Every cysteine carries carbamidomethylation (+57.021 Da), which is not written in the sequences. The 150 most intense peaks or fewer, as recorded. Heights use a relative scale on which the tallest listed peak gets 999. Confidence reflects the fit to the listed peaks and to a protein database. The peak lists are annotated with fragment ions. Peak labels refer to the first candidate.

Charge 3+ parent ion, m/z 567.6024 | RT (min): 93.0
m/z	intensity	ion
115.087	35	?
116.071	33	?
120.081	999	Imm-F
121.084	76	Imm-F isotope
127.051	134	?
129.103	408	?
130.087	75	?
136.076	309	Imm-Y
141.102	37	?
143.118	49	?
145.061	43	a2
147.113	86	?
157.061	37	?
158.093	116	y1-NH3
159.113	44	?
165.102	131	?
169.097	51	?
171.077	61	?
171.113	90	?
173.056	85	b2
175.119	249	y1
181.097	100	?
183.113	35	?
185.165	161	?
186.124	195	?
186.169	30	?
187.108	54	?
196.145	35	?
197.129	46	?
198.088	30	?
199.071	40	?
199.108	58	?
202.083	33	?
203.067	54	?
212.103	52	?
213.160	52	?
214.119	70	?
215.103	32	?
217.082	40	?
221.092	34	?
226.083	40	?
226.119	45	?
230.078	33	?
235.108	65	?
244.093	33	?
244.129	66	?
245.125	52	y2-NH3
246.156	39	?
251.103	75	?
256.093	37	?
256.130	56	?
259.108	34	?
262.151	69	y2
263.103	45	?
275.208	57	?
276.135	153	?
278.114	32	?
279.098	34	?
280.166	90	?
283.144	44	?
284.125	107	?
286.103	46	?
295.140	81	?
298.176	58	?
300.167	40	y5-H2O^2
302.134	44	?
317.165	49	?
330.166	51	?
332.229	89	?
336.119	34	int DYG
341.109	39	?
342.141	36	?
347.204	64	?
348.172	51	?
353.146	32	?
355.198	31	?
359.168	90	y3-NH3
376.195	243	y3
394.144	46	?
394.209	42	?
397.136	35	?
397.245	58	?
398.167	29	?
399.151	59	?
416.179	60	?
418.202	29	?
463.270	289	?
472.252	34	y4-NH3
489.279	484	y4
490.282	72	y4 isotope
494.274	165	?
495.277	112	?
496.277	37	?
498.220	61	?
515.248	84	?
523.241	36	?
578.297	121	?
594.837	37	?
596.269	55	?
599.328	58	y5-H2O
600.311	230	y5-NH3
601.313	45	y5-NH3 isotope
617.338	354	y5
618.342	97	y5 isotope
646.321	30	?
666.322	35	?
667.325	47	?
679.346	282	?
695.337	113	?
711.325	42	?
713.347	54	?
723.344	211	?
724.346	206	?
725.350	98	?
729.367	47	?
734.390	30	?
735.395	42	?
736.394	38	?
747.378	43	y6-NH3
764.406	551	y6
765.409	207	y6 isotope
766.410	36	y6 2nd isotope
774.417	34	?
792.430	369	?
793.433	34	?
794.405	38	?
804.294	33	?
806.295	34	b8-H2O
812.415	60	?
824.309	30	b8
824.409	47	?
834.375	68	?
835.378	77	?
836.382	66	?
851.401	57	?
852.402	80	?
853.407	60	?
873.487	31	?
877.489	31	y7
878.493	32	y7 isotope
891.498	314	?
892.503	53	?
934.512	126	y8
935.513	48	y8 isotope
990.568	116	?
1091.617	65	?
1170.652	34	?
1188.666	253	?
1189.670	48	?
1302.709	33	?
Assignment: GDQSTDYGIFQINSR
Probability correct: 0.99
Modifications: none
Calculated monoisotopic mass: 1699.7802 Da
Error: +3.0 ppm
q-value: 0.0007
Protein's organism: Mus musculus
Precursor neutral mass: 1699.785 Da
Probably mixed in: VIKDFMIQGGDFTAR (3+), giving b2 213.160, y2 246.156, y3 347.204, y4 494.274, y6 666.322, y7 723.344, b6 734.390, y8 851.401

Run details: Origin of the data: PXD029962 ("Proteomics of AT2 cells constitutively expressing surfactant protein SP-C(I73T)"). Organism: Mus musculus. Sample details: strain: C57BL/6J; material: isolated lung alveolar type 2 cells; genotype: wild type (WT/CreERT). Peptides were produced with trypsin as the protease. Instrument: Q Exactive HF, HCD.